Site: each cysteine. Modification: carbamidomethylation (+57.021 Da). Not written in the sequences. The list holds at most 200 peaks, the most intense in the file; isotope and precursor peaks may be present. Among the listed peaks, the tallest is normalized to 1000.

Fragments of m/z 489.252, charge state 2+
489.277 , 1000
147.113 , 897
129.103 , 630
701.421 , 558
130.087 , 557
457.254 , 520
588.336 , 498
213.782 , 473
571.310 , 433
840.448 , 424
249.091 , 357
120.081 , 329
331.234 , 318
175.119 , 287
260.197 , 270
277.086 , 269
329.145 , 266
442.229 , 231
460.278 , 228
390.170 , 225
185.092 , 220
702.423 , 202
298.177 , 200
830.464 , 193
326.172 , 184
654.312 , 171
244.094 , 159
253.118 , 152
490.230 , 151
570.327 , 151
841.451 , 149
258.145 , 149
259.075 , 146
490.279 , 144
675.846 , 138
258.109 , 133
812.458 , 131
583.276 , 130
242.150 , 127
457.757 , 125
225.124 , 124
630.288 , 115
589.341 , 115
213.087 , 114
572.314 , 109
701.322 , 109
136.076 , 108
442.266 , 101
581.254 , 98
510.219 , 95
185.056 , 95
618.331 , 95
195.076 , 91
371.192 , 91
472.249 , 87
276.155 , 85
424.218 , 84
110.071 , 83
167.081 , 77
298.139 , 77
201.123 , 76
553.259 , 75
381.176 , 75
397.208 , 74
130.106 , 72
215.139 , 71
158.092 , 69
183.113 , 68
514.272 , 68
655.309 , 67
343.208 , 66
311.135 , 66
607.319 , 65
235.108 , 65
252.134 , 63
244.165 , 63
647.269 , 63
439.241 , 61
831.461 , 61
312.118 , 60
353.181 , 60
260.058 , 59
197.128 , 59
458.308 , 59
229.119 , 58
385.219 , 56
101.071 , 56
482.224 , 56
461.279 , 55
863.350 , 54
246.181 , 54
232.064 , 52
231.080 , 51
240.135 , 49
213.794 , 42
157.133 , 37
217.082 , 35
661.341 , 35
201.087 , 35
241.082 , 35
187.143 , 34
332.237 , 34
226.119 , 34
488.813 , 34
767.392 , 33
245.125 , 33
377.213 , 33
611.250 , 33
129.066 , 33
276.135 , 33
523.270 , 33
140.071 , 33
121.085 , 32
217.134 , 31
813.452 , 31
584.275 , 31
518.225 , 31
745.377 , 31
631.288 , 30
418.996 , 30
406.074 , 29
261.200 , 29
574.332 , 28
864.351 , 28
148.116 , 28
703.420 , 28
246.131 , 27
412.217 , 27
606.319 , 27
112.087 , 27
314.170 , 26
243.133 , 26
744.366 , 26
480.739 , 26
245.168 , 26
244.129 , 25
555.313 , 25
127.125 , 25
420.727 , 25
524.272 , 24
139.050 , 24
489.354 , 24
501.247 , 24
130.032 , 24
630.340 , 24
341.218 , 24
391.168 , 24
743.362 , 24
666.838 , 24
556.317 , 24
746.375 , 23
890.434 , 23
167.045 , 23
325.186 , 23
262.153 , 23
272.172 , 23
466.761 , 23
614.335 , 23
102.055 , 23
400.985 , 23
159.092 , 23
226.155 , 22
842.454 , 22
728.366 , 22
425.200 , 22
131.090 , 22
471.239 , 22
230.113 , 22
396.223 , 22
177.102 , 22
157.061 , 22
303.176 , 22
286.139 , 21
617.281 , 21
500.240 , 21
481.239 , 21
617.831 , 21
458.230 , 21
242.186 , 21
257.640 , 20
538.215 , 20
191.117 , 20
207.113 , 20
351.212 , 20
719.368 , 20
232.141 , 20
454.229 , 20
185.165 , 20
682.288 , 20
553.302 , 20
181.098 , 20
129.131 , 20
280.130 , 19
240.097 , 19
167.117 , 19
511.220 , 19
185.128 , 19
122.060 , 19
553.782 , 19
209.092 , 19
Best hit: M[Oxidation]EIQEAIK
Assignment confidence: 99%
PTMs: oxidation on M1
Theoretical neutral mass: 976.4899 Da
Intensity explained: 48%
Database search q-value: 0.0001
Labelled peaks: 147.113 y1, 260.197 y2, 331.234 y3, 460.278 y4, 588.336 y5, 701.421 y6, 351.212 y6^2, 830.464 y7, 277.086 b2, 390.170 b3, 518.225 b4, 647.269 b5, 129.103 y1-H2O, 130.087 y1-NH3, 242.186 y2-H2O, 442.266 y4-H2O, 570.327 y5-H2O, 571.310 y5-NH3, 812.458 y7-H2O, 213.087 b2-CH4SO, 259.075 b2-H2O, 326.172 b3-CH4SO, 454.229 b4-CH4SO, 583.276 b5-CH4SO, 654.312 b6-CH4SO, 767.392 b7-CH4SO, 249.091 a2, 457.254 parent-CH4SO^2, 480.739 parent-NH3^2, 311.135 int(QEA-H2O), 314.170 int(EAI), 329.145 int(QEA), 353.181 int(EIQ-H2O), 371.192 int(EIQ), 442.229 int(IQEA), 500.240 int(EIQE), 101.071 imm. Q, 102.055 imm. E, 131.090 y1-NH3 isotope, 148.116 y1 isotope, 261.200 y2 isotope, 332.237 y3 isotope, 457.757 parent-CH4SO^2 isotope, 461.279 y4 isotope, 481.239 parent-NH3^2 isotope, 572.314 y5-NH3 isotope, 584.275 b5-CH4SO isotope, 589.341 y5 isotope, 655.309 b6-CH4SO isotope, 702.423 y6 isotope, 831.461 y7 isotope

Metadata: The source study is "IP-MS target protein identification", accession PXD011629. Digestion enzyme: trypsin. The experiment used HCD for fragmentation.